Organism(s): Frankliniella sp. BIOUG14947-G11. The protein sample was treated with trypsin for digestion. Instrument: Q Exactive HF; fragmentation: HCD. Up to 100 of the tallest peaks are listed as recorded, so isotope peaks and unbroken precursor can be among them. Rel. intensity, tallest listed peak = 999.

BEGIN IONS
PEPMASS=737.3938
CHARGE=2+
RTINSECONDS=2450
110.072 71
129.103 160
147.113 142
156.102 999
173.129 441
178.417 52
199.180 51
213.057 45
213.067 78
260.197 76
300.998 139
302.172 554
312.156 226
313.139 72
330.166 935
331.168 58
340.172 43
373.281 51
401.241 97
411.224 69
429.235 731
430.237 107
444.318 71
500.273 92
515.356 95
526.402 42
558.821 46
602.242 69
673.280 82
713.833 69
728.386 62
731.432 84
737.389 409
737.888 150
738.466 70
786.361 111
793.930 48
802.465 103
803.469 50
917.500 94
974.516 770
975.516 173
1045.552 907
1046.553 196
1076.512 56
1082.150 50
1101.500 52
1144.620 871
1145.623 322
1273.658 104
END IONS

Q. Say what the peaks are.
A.
147.11  y1 +K
260.20  y2 +L
373.28  y3 +L
444.32  y4 +A
515.36  y5 +A
731.43  y7 +SE
802.47  y8 +A
917.50  y9 +D
974.52  y10 +G
1045.55  y11 +A
1144.62  y12 +V
1273.66  y13 +E
330.17  b2 +K[Lactyl]E
429.24  b3 +V
500.27  b4 +A
1101.50  b11
129.10  y1-H2O
312.16  b2-H2O
313.14  b2-NH3
411.22  b3-H2O
173.13  a1
302.17  a2
401.24  a3
728.39  precursor-H2O(2+)
737.39  precursor(2+)
331.17  b2 13C
430.24  b3 13C
737.89  precursor(2+) 13C
803.47  y8 13C
975.52  y10 13C
1046.55  y11 13C
1145.62  y12 13C

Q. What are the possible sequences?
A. K[Lactyl]EVAGDASEAALLK (90%)

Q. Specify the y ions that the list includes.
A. y1, y2, y3, y4, y5, y7, y8, y9, y10, y11, y12 and y13.

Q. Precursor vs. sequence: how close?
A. theoretical_mz=737.3934; error=+0.5 ppm.

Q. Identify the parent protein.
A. Sodium/potassium-transporting ATPase subunit alpha (LOC113207579, A0A9C6U011, Frankliniella occidentalis), residues 460 to 473 (shared; other genes: 1).